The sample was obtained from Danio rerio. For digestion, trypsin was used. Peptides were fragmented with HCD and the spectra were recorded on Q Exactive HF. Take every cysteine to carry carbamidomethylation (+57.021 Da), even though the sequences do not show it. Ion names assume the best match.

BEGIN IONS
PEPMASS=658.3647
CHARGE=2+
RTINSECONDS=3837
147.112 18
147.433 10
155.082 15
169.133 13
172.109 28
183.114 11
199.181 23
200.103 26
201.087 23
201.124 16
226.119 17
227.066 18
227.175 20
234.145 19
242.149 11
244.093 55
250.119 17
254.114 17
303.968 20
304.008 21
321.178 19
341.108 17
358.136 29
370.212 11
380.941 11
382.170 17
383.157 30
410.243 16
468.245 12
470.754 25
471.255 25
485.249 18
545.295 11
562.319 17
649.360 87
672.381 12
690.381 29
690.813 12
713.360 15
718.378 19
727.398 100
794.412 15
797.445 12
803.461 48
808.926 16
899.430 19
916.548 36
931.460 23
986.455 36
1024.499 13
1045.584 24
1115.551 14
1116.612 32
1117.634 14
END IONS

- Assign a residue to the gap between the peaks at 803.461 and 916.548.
  Here the gap is 113.087, a match for leucine or isoleucine (L/I) with its residue mass of 113.084.

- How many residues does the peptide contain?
  A total of 12 residues.

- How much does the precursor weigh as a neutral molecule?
  The neutral mass is 1314.715 Da, from (m/z − 1.00728) × 2.

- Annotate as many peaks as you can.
  147.11 [y1] | 172.11 [a2] | 200.10 [b2] | 234.15 [y2] | 254.11 [b3-NH3] | 321.18 [y3] | 382.17 [b4-H2O] | 383.16 [b4-NH3] | 545.30 [y5-NH3] | 562.32 [y5] | 649.36 [precursor-H2O 2+] | 672.38 [y6-H2O] | 690.38 [y6] | 803.46 [y7] | 916.55 [y8] | 1045.58 [y9] | 1116.61 [y10]

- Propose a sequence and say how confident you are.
  QAAEILQQLSSK
Chance of being right: 99%
Likely also present: LSESGELDYFR, 2+, precursor 658.31. Ions: 201.12 [b2] | 485.25 [y3] | 713.36 [y5] | 899.43 [y7] | 986.46 [y8]